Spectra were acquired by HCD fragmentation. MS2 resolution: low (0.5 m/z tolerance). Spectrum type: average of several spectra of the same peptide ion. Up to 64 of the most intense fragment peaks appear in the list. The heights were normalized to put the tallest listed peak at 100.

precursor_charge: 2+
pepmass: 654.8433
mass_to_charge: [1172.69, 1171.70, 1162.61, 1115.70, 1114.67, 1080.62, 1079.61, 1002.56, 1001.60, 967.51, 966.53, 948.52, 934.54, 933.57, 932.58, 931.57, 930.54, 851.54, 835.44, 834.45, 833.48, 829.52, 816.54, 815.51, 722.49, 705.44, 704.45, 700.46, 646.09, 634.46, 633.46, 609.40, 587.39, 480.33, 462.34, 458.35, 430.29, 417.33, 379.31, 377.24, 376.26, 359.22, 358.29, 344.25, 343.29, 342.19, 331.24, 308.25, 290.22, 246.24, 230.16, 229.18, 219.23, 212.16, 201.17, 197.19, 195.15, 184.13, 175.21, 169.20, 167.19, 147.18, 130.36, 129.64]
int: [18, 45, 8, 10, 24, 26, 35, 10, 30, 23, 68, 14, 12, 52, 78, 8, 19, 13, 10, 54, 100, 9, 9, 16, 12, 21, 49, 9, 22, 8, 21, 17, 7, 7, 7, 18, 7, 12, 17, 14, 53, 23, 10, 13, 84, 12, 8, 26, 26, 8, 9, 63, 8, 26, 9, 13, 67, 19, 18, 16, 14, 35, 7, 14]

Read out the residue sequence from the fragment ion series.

Taking the precursor at m/z 654.8433 with its charge of 2+, we get a neutral mass of 1307.672 Da.

Starting from water plus a proton (19.018), the y series reads from the C-terminus:
y1 147.18: +128.16 = K/Q
y2 246.24: +99.06 = V
y3 343.29: +97.05 = P
y4 458.35: +115.06 = D
y5 587.39: +129.04 = E
y6 700.46: +113.07 = L/I
y7 829.52: +129.06 = E
y8 930.54: +101.02 = T
y9 1001.60: +71.06 = A
y10 1114.67: +113.07 = L/I
y11 1171.70: +57.03 = G
How far from the last y ion to MH+? 136.98 = H

We read the b series from the N-terminus, starting from a proton (1.007):
b2 195.15: +194.14 = a gap that could be G + H, or P + P
b3 308.25: +113.10 = L/I
b4 379.31: +71.06 = A
b5 480.33: +101.02 = T
b6 609.40: +129.07 = E
b7 722.49: +113.09 = L/I
b8 851.54: +129.05 = E
b9 966.53: +114.99 = D
b11 1162.61: +196.08 = a gap that could be P + V
Mass difference, last b ion to MH+ minus H2O: 128.06 = K/Q

The matched sequence, HGLATELEDPVK, has a theoretical mass of 1307.672 Da. Caveat: nothing in these steps tells L from I or K from Q.

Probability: 99%
Explained peaks:
y(1)+ 147.18
a(2)+ 167.19
b(2)+ 195.15
y(2)-NH3+ 229.18
y(2)+ 246.24
b(3)-H2O+ 290.22
b(3)+ 308.25
y(3)+ 343.29
b(4)+ 379.31
y(4)+ 458.35
b(5)-H2O+ 462.34
b(5)+ 480.33
y(5)+ 587.39
b(6)+ 609.40
precursor-H2O++ 646.09
y(6)+ 700.46
b(7)-H2O+ 704.45
b(7)-H2O+ 13C 705.44
b(7)+ 722.49
y(7)+ 829.52
b(8)-H2O+ 833.48
b(8)-H2O+ 13C 834.45
b(8)+ 851.54
y(8)+ 930.54
y(8)+ 13C 931.57
b(9)-H2O+ 948.52
b(9)+ 966.53
b(9)+ 13C 967.51
y(9)+ 1001.60
y(9)+ 13C 1002.56
y(10)+ 1114.67
y(10)+ 13C 1115.70
b(11)+ 1162.61
y(11)+ 1171.70
y(11)+ 13C 1172.69